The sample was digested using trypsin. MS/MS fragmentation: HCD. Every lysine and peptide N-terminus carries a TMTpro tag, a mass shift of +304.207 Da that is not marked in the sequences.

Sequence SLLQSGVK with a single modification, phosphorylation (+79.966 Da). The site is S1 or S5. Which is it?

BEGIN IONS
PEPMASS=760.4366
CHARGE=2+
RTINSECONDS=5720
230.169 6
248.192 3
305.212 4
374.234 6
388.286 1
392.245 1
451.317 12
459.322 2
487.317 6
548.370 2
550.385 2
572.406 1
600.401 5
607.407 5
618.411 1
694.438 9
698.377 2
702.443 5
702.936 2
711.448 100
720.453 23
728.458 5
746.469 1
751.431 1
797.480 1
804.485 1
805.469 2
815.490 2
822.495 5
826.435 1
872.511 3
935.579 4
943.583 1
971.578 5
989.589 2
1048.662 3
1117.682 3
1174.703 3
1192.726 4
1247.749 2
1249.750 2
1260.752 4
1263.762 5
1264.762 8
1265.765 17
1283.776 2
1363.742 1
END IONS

S1 bears the modification, and the peptide is S[+79.9663]LLQSGVK. ion(s): y4 at 694.438, y5 at 822.495 and y6 at 935.579 | fits: S1 | does not fit: S5.

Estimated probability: 99%
Annotation: 451.32 is y1 +K, 550.39 is y2 +V, 607.41 is y3 +G, 694.44 is y4 +S, 822.50 is y5 +Q, 935.58 is y6 +L, 1048.66 is y7 +L, 698.38 is b3 +S[+79.9663]LL, 826.44 is b4 +Q, 804.49 is y5-H2O, 805.47 is y5-NH3, 487.32 is b2-H3PO4, 600.40 is b3-H3PO4, 728.46 is b4-H3PO4, 815.49 is b5-H3PO4, 872.51 is b6-H3PO4, 971.58 is b7-H3PO4, 711.45 is p-H3PO4^2, 751.43 is p-H2O^2, 305.21 is whole tag